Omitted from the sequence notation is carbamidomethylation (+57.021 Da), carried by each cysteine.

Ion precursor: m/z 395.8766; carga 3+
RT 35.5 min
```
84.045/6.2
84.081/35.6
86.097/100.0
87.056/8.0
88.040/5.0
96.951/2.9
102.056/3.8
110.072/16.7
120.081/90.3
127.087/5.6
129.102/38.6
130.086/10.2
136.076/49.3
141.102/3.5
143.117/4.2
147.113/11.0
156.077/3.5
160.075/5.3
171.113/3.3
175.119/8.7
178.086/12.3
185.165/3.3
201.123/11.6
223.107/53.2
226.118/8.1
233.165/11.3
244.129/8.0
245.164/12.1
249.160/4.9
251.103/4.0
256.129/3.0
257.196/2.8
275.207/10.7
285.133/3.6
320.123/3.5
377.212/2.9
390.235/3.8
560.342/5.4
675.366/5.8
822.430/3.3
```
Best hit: SYLFDGLDKK [0.95]
Formula: C55H84N12O17; Monoisotopic mass: 1184.6077 Da; Share of listed intensity explained: 77%; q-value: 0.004; Neutral mass: 1184.608 Da; Termini: one end was not made by the enzyme
Assignments: y1 = 147.113, y2 = 275.207, y3 = 390.235, y5 = 560.342, y6 = 675.366, y7 = 822.430, b2 = 251.103, y1-H2O = 129.102, y1-NH3 = 130.086, y2-H2O = 257.196, a2 = 223.107, int(GL-CO) = 143.117, int(GL) = 171.113, int(DK) = 244.129, int(FDG) = 320.123, K-NH3 immonium = 84.081, L/I immonium = 86.097, D immonium = 88.040, F immonium = 120.081, Y immonium = 136.076

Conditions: The protease used was trypsin. The fragmentation method was HCD.